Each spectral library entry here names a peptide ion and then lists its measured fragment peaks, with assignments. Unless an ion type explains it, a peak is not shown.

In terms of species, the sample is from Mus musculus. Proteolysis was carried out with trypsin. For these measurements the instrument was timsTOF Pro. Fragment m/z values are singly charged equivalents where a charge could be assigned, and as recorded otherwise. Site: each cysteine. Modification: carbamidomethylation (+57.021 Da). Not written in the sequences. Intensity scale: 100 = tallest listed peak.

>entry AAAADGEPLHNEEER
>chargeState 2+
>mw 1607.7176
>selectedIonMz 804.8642
1. (285.15 4) [b_4+]
2. (400.18 3) [b_5+]
3. (562.25 2) [y_4+]
4. (567.76 1) [y_9-H2O++]
5. (568.23 3) [b_7-H2O+]
6. (576.77 1) [y_9++]
7. (586.25 4) [b_7+]
8. (654.28 2) [y_11-NH3++]
9. (662.79 1) [y_11++]
10. (676.29 11) [y_5+]
11. (683.29 1) [b_8+]
12. (724.84 2) [y_13-H2O++]
13. (813.35 8) [y_6+]
14. (926.43 4) [y_7+]
15. (933.45 4) [b_10+]
16. (1023.49 32) [y_8+]
17. (1152.54 2) [y_9+]
18. (1209.54 13) [y_10+]
19. (1324.57 5) [y_11+]
20. (1377.60 2) [y_12-H2O+]
21. (1466.67 7) [y_13+]
22. (1537.71 2) [y_14+]
23. (1608.73 100) [prec+]
Estimated confidence: 99%